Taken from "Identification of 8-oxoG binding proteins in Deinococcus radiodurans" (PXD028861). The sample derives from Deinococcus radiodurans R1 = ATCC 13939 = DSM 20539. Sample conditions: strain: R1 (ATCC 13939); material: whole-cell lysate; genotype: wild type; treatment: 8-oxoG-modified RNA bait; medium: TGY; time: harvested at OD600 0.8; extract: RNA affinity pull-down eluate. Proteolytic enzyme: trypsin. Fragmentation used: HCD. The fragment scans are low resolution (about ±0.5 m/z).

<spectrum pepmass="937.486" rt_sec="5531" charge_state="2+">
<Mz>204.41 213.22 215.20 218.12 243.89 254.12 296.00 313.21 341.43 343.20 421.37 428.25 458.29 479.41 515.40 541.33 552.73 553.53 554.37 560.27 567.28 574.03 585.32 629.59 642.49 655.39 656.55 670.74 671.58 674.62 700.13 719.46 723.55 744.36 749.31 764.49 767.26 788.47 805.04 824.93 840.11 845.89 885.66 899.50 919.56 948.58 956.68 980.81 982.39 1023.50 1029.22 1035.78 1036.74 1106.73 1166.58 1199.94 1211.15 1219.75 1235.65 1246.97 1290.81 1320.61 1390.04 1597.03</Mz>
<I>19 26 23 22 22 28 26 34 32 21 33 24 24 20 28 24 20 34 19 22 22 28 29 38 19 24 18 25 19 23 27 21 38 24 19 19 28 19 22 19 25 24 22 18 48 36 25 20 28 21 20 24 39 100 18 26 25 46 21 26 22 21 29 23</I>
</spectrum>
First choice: GGEIQVALASATFPEEVR (prob. 90%)
Mods: none
Formula: C82H132N22O28
Monoisotopic mass: 1872.9581 Da
Matched intensity: 23%
From protein: RNA helicase (DR_0335, Q9RXH8)
Location: 203-220
Taxon: Deinococcus radiodurans
Measured neutral mass: 1872.957 Da
Order not shown by the fragments: G1-Q5, A11-F13, P14-R18
Identified fragments:
629.59,y5
948.58,y8
1035.78,y9
1106.73,y10
1219.75,y11
1290.81,y12
1390.04,y13
655.39,b7
515.40,y4-NH3
567.28,b6-NH3
980.81,b11-NH3